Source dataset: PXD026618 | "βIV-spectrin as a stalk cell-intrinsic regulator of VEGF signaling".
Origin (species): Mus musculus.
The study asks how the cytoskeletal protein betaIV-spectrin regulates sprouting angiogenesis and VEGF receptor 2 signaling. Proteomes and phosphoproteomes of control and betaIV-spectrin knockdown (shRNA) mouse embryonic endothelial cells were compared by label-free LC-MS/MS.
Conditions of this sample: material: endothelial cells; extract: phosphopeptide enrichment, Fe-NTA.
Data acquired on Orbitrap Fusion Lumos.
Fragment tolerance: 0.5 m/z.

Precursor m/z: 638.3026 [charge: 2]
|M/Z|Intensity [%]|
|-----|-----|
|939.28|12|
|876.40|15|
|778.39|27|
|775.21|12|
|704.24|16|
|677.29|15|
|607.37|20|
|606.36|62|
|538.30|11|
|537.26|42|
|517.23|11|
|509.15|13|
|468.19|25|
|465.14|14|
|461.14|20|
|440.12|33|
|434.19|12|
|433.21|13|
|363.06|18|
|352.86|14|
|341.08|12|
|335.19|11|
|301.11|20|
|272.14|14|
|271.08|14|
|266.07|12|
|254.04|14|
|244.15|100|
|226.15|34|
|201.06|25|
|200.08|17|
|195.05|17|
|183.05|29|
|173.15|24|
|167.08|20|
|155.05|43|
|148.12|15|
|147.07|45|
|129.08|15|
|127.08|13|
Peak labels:
- y1-H2O, 129.08
- y1, 147.07
- a2, 173.15
- b2-H2O, 183.05
- b2, 201.06
- y2-H2O, 226.15
- y2 or a3, 244.15
- b3-H2O, 254.04
- b3, 272.14
- y6++, 352.86
- y4, 440.12
- y6-H3PO4, 606.36
- y7-H3PO4, 677.29
- y6, 704.24
- y7, 775.21
- y8-H3PO4, 778.39
- y8, 876.40
Proposed sequence: EAAQTAPS[Phospho]PVPK (99%)
Modified residues: phosphorylation on S8; Calculated monoisotopic mass: 1274.5908 Da; Mass error: -0.1 ppm; Cleavages seen: 7 of 11; Protein's organism: Mus musculus; Neutral mass: 1274.591 Da